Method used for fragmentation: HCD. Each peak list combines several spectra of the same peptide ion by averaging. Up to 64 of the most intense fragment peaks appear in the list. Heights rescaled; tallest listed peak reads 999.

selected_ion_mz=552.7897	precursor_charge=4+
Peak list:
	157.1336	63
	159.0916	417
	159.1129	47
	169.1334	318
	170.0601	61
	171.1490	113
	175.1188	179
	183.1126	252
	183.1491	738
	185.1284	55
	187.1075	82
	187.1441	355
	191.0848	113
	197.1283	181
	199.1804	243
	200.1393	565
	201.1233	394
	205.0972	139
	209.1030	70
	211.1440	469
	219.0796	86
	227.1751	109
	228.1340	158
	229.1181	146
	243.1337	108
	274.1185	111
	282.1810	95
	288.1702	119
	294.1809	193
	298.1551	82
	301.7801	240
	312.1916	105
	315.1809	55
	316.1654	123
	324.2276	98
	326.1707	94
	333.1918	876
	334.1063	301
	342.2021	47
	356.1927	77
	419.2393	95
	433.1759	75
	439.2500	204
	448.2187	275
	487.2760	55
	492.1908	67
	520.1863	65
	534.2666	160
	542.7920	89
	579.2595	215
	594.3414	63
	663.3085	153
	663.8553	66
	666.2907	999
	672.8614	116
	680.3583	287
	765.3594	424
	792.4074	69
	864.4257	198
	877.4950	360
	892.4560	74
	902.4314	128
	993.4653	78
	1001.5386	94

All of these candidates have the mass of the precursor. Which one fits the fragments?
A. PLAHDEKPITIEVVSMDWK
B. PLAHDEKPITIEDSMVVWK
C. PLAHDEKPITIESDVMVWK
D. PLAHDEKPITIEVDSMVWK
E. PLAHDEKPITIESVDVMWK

A, peptide PLAHDEKPITIEVVSMDWK. How many b and y ions match? 14 for A, 10 for B, 10 for C, 11 for D and 10 for E.

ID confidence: 99%
Labelled peaks:
y5 666.2907
y2 333.1918
a2 183.1491
b2 211.1440
y6 765.3594
immonium W 159.0916
internal-EV-28 201.1233
internal-SMD 334.1063
y3 448.2187
y4 579.2595
y7 864.4257
internal-PIT-18 294.1809
b5 534.2666
b6 663.3085
internal-EV 229.1181
y2-17 316.1654
b12(2+) 672.8614
internal-SM-28 191.0848
internal-IE 243.1337
internal-PIT 312.1916
b3 282.1810
b4 419.2393
b9 1001.5386
b10-18(2+) 542.7920
internal-SM 219.0796
internal-VS 187.1075
y8 993.4653
internal-VSMD 433.1759
internal-AH 209.1030
b12-18(2+) 663.8553
internal-SMDW 520.1863
internal-LA-28 157.1336
y2-18 315.1809
internal-LA 185.1284
internal-IEV 342.2021
internal-VS-28 159.1129